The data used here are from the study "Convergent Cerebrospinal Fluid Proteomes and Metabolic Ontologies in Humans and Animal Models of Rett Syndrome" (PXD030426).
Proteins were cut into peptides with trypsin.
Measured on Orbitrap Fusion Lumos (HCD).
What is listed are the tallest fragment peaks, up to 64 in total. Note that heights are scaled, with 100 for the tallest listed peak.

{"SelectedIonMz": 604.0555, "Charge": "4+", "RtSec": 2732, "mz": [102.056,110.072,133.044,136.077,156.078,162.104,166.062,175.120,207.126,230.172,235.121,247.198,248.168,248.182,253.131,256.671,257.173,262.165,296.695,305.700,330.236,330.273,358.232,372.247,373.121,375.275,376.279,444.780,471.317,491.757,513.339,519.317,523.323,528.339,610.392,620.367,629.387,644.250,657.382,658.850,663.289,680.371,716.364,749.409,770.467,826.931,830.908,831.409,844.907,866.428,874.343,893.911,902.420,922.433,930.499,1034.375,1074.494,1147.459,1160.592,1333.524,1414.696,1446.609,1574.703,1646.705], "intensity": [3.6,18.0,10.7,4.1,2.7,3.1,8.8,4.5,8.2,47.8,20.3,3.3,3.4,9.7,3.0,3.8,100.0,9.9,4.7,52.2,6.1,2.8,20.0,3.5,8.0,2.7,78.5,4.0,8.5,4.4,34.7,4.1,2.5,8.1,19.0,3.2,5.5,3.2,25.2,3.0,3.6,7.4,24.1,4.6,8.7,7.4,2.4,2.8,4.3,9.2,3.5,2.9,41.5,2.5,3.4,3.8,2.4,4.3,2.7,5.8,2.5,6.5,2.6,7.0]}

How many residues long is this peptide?
Residue count: 16.

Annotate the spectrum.
376.279 [y1]; 513.339 [y2]; 257.173 [y2^2]; 610.392 [y3]; 305.700 [y3^2]; 491.757 [y6^2]; 358.232 [b1]; 471.317 [b2]; 528.339 [b3]; 657.382 [b4]; 770.467 [b5]; 930.499 [b6]; 1160.592 [b8]; 658.850 [b9^2]; 716.364 [b10^2]; 844.907 [b12^2]; 902.420 [b13^2]; 1414.696 [b10-NH3]; 893.911 [b13-NH3^2]; 330.236 [a1]; 629.387 [a4]; 207.126 [int. PH-CO]; 235.121 [int. PH]; 373.121 [int. DPC[Carbamidomethyl]]; 102.056 [Imm-E]; 110.072 [Imm-H]; 133.044 [Imm-C(cam)]; 230.172 [tag ion]

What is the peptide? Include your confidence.
[TMT6plex]-QLGELC[Carbamidomethyl]TERDPC[Carbamidomethyl]DPHK[TMT6plex] (99%)

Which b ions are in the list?
b1, b2, b3, b4, b5, b6, b8, b9, b10, b12 and b13.